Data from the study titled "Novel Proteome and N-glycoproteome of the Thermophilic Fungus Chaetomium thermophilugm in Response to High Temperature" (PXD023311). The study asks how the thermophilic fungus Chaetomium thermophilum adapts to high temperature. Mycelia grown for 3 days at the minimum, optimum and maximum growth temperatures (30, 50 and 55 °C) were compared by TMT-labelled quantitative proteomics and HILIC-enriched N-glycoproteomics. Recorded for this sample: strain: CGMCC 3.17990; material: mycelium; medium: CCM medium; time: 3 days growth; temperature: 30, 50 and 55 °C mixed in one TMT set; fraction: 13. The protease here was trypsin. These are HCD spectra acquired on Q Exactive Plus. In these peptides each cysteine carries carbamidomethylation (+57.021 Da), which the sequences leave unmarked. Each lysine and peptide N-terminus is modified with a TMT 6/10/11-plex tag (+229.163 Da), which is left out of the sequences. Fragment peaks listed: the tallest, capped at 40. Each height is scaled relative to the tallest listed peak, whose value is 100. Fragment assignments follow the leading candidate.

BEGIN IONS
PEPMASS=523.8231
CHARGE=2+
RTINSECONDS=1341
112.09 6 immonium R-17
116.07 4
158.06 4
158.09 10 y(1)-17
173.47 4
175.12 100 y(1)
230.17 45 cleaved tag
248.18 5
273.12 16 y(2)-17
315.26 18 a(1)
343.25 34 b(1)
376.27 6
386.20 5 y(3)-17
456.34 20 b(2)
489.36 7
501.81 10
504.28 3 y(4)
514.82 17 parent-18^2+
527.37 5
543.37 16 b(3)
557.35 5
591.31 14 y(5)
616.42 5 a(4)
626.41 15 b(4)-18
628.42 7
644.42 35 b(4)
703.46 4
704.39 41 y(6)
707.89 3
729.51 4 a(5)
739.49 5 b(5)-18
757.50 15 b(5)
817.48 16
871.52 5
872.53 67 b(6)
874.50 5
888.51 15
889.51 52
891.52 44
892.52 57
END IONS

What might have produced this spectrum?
{"ILSTLDR": "near certain"}

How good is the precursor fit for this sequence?
m/z calculated: 523.8240. Resulting error: -1.7 ppm.

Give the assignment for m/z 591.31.
mz=591.31; ion=y(5); description=the last 5 residues (STLDR), charge 1+

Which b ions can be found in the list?
b1, b2, b3, b4, b5 and b6.